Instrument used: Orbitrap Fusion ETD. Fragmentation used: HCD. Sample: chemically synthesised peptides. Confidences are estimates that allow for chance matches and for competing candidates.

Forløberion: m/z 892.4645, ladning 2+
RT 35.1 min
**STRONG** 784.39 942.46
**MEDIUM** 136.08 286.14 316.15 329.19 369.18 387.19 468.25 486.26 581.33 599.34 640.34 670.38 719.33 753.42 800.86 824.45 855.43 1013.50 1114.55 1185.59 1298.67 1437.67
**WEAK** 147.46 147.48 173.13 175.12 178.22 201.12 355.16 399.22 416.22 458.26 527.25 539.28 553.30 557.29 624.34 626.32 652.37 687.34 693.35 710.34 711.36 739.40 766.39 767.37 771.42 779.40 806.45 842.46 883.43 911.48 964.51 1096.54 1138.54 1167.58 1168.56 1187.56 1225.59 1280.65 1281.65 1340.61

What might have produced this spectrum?
SIDAVIATASAPPSSSPGR
ID confidence: 99%
Not ruled out: none in contention

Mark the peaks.
ion	m/z
y1	175.12
y3	329.19
y4	416.22
y7	687.34
y8	784.39
y9	855.43
y10	942.46
y11	1013.50
y12	1114.55
y13	1185.59
y14	1298.67
b2	201.12
b3	316.15
b4	387.19
b5	486.26
b6	599.34
b7	670.38
b8	771.42
b9	842.46
y8-H2O	766.39
y8-NH3	767.37
y12-H2O	1096.54
y13-H2O	1167.58
y13-NH3	1168.56
y14-H2O	1280.65
b4-H2O	369.18
b5-H2O	468.25
b6-H2O	581.33
b7-H2O	652.37
b8-H2O	753.42
b9-H2O	824.45
b10-H2O	911.48
a2	173.13
a5	458.26
internal DAV	286.14
internal IDAV	399.22
y14-H2O isotope	1281.65

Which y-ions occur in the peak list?
y1, y3, y4, y7, y8, y9, y10, y11, y12, y13 and y14.